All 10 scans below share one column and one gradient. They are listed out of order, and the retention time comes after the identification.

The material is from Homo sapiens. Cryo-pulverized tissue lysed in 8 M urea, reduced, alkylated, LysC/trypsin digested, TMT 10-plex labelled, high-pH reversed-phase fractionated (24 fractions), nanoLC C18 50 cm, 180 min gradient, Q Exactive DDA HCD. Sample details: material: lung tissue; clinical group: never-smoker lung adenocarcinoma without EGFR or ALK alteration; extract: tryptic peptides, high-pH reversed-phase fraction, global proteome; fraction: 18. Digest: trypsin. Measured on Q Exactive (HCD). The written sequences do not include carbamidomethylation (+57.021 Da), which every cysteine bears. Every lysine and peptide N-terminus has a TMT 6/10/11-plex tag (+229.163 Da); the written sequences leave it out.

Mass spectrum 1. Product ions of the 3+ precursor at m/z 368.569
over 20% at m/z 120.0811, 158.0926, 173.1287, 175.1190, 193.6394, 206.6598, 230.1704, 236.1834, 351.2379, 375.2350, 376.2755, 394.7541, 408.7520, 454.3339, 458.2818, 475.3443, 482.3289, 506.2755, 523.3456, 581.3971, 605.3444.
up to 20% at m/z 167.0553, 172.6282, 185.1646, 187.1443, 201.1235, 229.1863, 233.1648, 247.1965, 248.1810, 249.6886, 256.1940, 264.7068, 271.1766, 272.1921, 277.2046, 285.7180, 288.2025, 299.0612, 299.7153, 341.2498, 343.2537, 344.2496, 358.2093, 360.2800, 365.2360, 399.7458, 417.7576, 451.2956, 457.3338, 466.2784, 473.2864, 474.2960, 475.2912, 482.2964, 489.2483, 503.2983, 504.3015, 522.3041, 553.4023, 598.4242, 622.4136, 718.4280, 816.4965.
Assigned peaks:
y1+: 175.1190
y4+: 506.2755
y3+: 375.2350
b2-NH3+: 482.3289
tag ion: 230.1704
b5++: 408.7520
b1++: 193.6394
b3-NH3+: 581.3971
y1-NH3+: 158.0926
y5+: 605.3444
int SI-CO: 173.1287
b5-H2O++: 399.7458
b3++: 299.7153
b4++: 365.2360
y2+: 288.2025
y6+: 718.4280
y2-NH3+: 271.1766
int SI: 201.1235
y3-NH3+: 358.2093
y4-NH3+: 489.2483
b5+: 816.4965
b3+: 598.4242
Putative IDs:
#1 RLVMSIR | 99%
Recorded at 109.4 min

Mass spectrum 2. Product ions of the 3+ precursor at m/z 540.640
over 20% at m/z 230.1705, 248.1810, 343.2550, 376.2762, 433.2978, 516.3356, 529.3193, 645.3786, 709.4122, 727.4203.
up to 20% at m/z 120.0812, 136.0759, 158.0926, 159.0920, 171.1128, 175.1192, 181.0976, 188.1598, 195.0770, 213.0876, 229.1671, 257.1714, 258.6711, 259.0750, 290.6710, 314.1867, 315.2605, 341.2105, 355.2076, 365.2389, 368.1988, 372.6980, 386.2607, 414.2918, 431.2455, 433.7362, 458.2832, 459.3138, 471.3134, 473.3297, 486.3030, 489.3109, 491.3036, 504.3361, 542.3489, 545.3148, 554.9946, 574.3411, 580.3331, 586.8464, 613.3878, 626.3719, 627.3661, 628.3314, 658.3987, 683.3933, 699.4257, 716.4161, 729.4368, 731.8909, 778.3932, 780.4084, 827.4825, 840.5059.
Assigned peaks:
tag ion: 230.1705
b3+: 529.3193
y2+: 433.2978
y1+: 376.2762
b5-H2O+: 709.4122
b5+: 727.4203
y3-CH4SO+: 516.3356
y4-CH4SO+: 645.3786
b1+: 343.2550
y5-CH4SO+: 716.4161
y3+: 580.3331
a1+: 315.2605
b2+: 414.2918
b6+: 840.5059
y3-CH4SO++: 258.6711
a5+: 699.4257
y5+: 780.4084
b4+: 626.3719
int DP: 213.0876
y3++: 290.6710
Putative IDs:
#1 IADPTLAEM[+15.9949]GK | 99%
Recorded at 132.1 min

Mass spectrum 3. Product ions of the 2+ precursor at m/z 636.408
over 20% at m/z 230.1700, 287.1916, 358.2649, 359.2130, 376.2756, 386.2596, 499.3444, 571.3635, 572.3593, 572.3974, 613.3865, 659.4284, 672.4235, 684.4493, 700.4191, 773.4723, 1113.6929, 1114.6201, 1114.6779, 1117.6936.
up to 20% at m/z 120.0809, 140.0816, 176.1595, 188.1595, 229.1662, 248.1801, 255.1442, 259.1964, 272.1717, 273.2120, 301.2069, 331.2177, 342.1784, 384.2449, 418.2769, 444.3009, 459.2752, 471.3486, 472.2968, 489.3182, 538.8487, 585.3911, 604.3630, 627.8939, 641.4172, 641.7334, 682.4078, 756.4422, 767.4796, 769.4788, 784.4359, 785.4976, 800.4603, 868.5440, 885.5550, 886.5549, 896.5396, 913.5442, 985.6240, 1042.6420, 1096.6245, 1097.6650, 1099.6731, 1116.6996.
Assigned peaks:
tag ion: 230.1700
y3+: 572.3974
y1+: 376.2756
b2+: 386.2596
b4+: 613.3865
a2+: 358.2649
y4+: 659.4284
b5+: 700.4191
b1+: 287.1916
b3+: 499.3444
y5+: 773.4723
a5+: 672.4235
y6+: 886.5549
parent-NH3++: 627.8939
b7+: 896.5396
y6-H2O+: 868.5440
a4+: 585.3911
b5-H2O+: 682.4078
a1+: 259.1964
a3+: 471.3486
y4-H2O+: 641.4172
y5-NH3+: 756.4422
y7+: 985.6240
Putative IDs:
#1 GVLNSPVK | 99%
Recorded at 121.6 min

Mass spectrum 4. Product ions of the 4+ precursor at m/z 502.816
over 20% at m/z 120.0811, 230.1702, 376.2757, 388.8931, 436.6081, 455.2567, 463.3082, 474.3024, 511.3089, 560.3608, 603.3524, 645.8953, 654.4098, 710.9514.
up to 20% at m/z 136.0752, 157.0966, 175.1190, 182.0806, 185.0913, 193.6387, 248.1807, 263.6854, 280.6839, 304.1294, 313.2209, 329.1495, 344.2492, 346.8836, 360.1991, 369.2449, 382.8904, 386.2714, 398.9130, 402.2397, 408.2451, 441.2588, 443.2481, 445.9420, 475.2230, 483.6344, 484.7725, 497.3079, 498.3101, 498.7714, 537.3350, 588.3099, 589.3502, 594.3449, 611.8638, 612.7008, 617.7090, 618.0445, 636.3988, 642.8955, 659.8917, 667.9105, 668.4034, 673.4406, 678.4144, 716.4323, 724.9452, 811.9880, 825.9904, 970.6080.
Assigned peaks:
y3+: 560.3608
b8-NH3++: 511.3089
tag ion: 230.1702
y2+: 463.3082
b10-NH3++: 603.3524
y1+: 376.2757
y3++: 280.6839
b3-NH3+: 537.3350
b10+++: 408.2451
y11++: 678.4144
b11-NH3++: 659.8917
b12++: 724.9452
b10++: 611.8638
b12+++: 483.6344
b1+: 386.2714
y10++: 642.8955
b8+++: 346.8836
b11+++: 445.9420
b11++: 668.4034
b1++: 193.6387
b12-NH3++: 716.4323
parent-H2O++++: 498.3101
y4+: 673.4406
b4-NH3+: 636.3988
int PS: 185.0913
y14++: 811.9880
y7+: 970.6080
int PS-CO: 157.0966
Putative IDs:
#1 RPAVASARPSILPSK | 99%
Recorded at 107.6 min

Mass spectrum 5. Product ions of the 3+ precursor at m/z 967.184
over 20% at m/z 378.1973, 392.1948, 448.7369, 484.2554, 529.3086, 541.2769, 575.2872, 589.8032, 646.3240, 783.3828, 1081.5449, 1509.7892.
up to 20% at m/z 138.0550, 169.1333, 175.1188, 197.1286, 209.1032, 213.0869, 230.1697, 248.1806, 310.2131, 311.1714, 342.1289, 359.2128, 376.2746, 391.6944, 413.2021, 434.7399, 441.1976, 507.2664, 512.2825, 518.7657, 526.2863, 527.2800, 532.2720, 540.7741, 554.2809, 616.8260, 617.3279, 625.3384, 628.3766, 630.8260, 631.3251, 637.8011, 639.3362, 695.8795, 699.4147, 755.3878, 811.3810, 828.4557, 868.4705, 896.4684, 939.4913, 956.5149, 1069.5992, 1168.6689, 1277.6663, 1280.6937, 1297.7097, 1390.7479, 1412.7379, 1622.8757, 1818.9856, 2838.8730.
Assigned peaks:
b5++: 392.1948
b8++: 541.2769
y14+: 1509.7892
b4+: 646.3240
b9++: 589.8032
b6++: 448.7369
b3+: 575.2872
y5+: 529.3086
b5+: 783.3828
b7++: 484.2554
b8+: 1081.5449
b6+: 896.4684
y7+: 699.4147
int PDE: 342.1289
y12+: 1297.7097
y15+: 1622.8757
y10+: 1069.5992
b10++: 639.3362
y8+: 828.4557
int PV-CO: 169.1333
int PDEV: 441.1976
y9+: 956.5149
a5+: 755.3878
y17+: 1818.9856
y5-NH3+: 512.2825
int PV: 197.1286
y6+: 628.3766
y1+: 175.1188
y11+: 1168.6689
tag ion: 230.1697
b8-H2O++: 532.2720
y9-NH3+: 939.4913
int PD: 213.0869
y13+: 1412.7379
b11+: 1390.7479
int NPV: 311.1714
b10+: 1277.6663
int PDEVL: 554.2809
b10-NH3++ isotope: 631.3251
b11++: 695.8795
b1+: 359.2128
b10-NH3++: 630.8260
y12-NH3+: 1280.6937
a6+: 868.4705
int AH: 209.1032
int PVL: 310.2131
Putative IDs:
#1 ETDAHLANPVLPDEVLQEAVPGSIR | 99%
Recorded at 162.6 min

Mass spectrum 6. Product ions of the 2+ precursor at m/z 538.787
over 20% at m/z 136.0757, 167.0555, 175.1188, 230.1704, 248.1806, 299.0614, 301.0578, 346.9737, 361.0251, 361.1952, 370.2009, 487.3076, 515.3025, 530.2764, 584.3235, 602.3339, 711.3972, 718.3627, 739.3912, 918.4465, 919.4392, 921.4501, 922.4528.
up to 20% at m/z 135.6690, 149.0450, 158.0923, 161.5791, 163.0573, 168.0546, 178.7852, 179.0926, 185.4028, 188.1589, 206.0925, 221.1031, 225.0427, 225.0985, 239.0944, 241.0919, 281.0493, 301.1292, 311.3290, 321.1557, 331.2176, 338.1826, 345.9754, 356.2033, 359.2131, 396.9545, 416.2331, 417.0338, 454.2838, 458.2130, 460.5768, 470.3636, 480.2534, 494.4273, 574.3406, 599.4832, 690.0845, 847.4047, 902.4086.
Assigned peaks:
b4+: 602.3339
y1+: 175.1188
tag ion: 230.1704
y6+: 718.3627
b4-H2O+: 584.3235
b3+: 515.3025
b5+: 739.3912
parent-NH3++: 530.2764
immonium Y: 136.0757
b5-H2O++: 361.1952
a3+: 487.3076
b5++: 370.2009
a5+: 711.3972
b1+: 359.2131
y1-NH3+: 158.0923
a4+: 574.3406
a1+: 331.2176
y3-NH3+: 458.2130
b2+: 416.2331
y2+: 338.1826
y2-NH3+: 321.1557
Putative IDs:
#1 EGVSHYR | 98%
Recorded at 68.8 min

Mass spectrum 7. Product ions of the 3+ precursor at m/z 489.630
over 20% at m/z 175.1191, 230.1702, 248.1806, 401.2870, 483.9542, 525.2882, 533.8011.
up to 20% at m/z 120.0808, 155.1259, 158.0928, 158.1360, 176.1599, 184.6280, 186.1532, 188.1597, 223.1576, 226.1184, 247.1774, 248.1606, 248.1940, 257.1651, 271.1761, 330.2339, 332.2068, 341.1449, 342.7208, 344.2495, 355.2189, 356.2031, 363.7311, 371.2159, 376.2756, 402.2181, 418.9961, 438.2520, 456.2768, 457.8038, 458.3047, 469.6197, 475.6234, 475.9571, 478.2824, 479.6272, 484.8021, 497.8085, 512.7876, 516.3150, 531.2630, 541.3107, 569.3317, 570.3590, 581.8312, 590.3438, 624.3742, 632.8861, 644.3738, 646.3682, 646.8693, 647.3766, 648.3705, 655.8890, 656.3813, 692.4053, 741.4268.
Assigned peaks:
parent-NH3+++: 483.9542
y1+: 175.1191
b7-NH3++: 525.2882
b7++: 533.8011
tag ion: 230.1702
y3+: 401.2870
y6+: 741.4268
b2-NH3+: 456.2768
b8-NH3++: 581.8312
b8++: 590.3438
y1-NH3+: 158.0928
y9++: 541.3107
b4-NH3++: 355.2189
y6++: 371.2159
y4+: 516.3150
int PQ: 226.1184
int PQD: 341.1449
y5+: 644.3738
b4++: 363.7311
y2-NH3+: 271.1761
b3+: 570.3590
Putative IDs:
#1 RSPRPQDLIR | 99%
Recorded at 94.4 min

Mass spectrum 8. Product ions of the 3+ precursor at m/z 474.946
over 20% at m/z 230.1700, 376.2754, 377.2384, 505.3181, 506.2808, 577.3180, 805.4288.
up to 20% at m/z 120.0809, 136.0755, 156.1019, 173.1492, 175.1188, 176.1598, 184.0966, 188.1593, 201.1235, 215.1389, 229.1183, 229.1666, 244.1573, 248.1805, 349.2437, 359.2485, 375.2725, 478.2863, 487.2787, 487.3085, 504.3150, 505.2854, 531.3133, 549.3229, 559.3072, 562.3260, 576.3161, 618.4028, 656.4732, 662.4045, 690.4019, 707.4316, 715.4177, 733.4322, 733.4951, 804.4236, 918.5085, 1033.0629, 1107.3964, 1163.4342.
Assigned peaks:
y2+: 505.3181
b3+: 577.3180
b5+: 805.4288
b2+: 506.2808
y1+: 376.2754
tag ion: 230.1700
b1+: 377.2384
int LD-CO: 201.1235
y3+: 618.4028
y2-H2O+: 487.3085
b4+: 690.4019
a3+: 549.3229
a2+: 478.2863
y4+: 733.4322
a1+: 349.2437
int LD: 229.1183
y2-H2O++: 244.1573
a4+: 662.4045
immonium F: 120.0809
b3-H2O+: 559.3072
y1-NH3+: 359.2485
b6+: 918.5085
y4-H2O+: 715.4177
Putative IDs:
#1 FEALDIEK | 99%
Recorded at 156.7 min

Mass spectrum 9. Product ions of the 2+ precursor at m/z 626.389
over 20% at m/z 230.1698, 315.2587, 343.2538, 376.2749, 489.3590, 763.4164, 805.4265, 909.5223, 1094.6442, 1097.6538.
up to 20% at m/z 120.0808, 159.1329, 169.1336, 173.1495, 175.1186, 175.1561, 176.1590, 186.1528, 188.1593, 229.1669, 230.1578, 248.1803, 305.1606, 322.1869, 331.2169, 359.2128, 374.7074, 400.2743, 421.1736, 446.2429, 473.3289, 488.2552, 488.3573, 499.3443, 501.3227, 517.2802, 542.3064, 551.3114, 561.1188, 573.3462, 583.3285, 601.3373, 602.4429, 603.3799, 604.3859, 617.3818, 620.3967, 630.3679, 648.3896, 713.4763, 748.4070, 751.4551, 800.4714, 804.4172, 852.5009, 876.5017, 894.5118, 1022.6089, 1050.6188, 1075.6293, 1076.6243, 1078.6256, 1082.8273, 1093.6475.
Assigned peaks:
tag ion: 230.1698
y2+: 489.3590
b5+: 763.4164
y1+: 376.2749
y6+: 909.5223
a1+: 315.2587
b1+: 343.2538
immonium F: 120.0808
y3+: 604.3859
b3+: 501.3227
b2+: 400.2743
y4+: 751.4551
y5+: 852.5009
a3+: 473.3289
b6+: 876.5017
b4+: 648.3896
parent-H2O++: 617.3818
a4+: 620.3967
int GTFD: 421.1736
Putative IDs:
#1 IGTFDLK | 99%
Recorded at 153.7 min

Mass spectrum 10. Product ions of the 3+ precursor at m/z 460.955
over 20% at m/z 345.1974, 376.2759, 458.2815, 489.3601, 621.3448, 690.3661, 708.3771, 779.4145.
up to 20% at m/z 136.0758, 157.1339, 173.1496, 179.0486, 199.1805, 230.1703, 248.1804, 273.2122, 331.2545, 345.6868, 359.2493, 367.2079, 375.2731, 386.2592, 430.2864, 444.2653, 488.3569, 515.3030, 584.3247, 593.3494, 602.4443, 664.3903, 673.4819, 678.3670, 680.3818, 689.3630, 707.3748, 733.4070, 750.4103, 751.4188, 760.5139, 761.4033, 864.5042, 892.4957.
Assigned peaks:
y1+: 376.2759
y2+: 489.3601
b2+: 458.2815
b4-H2O+: 690.3661
b4+: 708.3771
b1+: 345.1974
b5+: 779.4145
b3+: 621.3448
tag ion: 230.1703
a2+: 430.2864
immonium Y: 136.0758
y3+: 602.4443
a5+: 751.4188
b5-H2O+: 761.4033
a4+: 680.3818
a3+: 593.3494
b6+: 892.4957
y1-NH3+: 359.2493
y4+: 673.4819
y5+: 760.5139
a6+: 864.5042
Putative IDs:
#1 DLYSALIK | 99%
Recorded at 159.2 min